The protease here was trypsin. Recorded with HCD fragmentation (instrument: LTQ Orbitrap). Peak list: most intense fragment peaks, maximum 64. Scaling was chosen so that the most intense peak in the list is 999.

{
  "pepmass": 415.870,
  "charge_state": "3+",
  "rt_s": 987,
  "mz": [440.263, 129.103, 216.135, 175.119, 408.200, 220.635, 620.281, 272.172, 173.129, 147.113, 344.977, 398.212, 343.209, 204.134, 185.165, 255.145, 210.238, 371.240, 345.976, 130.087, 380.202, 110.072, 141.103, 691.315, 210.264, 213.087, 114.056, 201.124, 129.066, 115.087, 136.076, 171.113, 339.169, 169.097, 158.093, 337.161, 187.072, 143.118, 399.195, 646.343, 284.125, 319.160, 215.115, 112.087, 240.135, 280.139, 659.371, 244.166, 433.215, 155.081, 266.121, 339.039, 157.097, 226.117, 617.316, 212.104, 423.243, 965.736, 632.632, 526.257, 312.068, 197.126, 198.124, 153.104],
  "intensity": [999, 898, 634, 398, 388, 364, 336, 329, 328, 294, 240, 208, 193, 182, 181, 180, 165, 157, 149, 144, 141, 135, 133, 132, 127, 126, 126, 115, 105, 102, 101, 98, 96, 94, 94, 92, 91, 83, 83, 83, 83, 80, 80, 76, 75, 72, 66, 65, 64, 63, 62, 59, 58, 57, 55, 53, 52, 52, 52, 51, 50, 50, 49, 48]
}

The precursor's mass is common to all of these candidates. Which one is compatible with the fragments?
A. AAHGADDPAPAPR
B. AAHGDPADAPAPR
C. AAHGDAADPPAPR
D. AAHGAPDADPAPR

Choice D (AAHGAPDADPAPR).

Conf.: almost certain
Fragment annotation:
immonium H: 110.072
immonium R-NH3: 112.087
a2: 115.087
y1-NH3: 158.093
y1: 175.119
y4 2+: 220.635
int(GAP): 226.117
y2-NH3: 255.145
y2: 272.172
b3: 280.139
int(APD): 284.125
b4: 337.161
y3: 343.209
a5: 380.202
b5: 408.200
y4: 440.263
b7: 620.281
b8: 691.315